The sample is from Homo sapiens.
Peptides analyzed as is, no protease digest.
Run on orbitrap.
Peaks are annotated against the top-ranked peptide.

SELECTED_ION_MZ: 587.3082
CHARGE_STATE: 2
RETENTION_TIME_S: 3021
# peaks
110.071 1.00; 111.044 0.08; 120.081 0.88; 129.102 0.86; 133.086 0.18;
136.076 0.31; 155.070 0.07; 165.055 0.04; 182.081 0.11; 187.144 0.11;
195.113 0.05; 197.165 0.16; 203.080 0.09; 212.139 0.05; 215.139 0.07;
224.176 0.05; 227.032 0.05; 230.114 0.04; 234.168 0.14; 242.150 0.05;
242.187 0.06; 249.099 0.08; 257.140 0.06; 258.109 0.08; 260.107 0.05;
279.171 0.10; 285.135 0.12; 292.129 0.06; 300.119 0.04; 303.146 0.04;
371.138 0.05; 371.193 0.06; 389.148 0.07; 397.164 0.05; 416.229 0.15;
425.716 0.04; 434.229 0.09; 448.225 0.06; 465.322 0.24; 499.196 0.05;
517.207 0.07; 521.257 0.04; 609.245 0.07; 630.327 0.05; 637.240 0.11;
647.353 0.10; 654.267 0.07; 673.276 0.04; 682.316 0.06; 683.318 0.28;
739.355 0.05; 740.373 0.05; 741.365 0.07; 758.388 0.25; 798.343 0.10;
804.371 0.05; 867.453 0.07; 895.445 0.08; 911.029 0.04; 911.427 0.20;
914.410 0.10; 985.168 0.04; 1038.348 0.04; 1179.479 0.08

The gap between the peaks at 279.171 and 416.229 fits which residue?
The difference is 137.058, which corresponds to histidine (H), residue mass 137.059.

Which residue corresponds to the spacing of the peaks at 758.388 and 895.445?
The residue mass of histidine (H) is 137.059, which matches the gap of 137.057.

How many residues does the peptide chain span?
Number of residues: 9.

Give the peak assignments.
y2 +FL = 279.171, y3 +H = 416.229, y6 +EMQ = 804.371, b2 +KI = 242.187, b5 +QEM = 630.327, b6 +Q = 758.388, b7 +H = 895.445, b7^2 = 448.225, b2-H2O = 224.176, b6-H2O = 740.373, b6-NH3 = 741.365, a7 = 867.453, internal QEM-H2O = 371.138, internal IQE = 371.193, internal QEM = 389.148, internal MQH = 397.164, internal QEMQ = 517.207, imm(H) = 110.071, imm(F) = 120.081

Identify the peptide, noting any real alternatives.
KIQEMQHFL
Reliability: very strong

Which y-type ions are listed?
y2, y3 and y6.

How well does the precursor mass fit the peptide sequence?
By calculation the m/z is 587.3079, which means an error of +0.5 ppm.

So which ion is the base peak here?
The ion at m/z 110.071 is imm(H), corresponding to the immonium ion of histidine.

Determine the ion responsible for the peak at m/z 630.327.
What appears at m/z 630.327 is b5, namely the first 5 residues (KIQEM), charge 1+.